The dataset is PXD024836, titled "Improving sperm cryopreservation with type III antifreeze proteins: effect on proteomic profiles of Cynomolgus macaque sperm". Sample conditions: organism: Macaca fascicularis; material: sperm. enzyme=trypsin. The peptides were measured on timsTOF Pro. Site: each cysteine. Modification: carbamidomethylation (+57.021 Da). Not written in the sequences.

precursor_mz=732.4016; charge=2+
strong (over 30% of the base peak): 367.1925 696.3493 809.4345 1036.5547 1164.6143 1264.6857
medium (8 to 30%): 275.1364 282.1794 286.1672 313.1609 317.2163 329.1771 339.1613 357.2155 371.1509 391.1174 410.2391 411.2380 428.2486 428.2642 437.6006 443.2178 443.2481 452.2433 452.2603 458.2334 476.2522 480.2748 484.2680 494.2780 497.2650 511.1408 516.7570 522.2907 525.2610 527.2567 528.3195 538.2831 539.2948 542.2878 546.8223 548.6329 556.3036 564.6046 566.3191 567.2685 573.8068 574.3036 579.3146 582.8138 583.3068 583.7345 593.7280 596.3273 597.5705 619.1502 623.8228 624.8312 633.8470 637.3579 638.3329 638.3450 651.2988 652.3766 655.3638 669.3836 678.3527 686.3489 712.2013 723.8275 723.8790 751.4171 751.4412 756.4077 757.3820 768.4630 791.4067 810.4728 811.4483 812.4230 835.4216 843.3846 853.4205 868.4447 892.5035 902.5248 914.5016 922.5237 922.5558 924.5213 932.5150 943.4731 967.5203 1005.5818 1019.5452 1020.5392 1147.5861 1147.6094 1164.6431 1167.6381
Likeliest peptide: VTVQNLLSELYGK
Posterior probability: 0.99
Other possibilities: n/a
Matched intensity: 44%; Cleavages seen: 7 of 12; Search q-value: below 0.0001; Neutral mass: 1462.789 Da; Order taken from the database: V1-V3, S8-E9, Y11-K13
Peak annotations:
b3-H2O: 282.1794
internal TVQ: 329.1771
y3: 367.1925
b4-H2O: 410.2391
b4: 428.2486
internal TVQN: 443.2178
internal LLSE: 443.2481
y4: 480.2748
b5-NH3: 525.2610
b5: 542.2878
y10-H2O^2: 573.8068
y10-NH3^2: 574.3036
y10^2: 582.8138
y11-NH3^2: 623.8228
b6-H2O: 637.3579
b6-NH3: 638.3450
b6: 655.3638
y6-H2O: 678.3527
y6: 696.3493
parent-NH3^2: 723.8790
b7-NH3: 751.4412
b7: 768.4630
y7-H2O: 791.4067
y7: 809.4345
y8: 922.5237
b9-NH3: 967.5203
y9-NH3: 1019.5452
y9: 1036.5547
y10-NH3: 1147.6094
y10: 1164.6143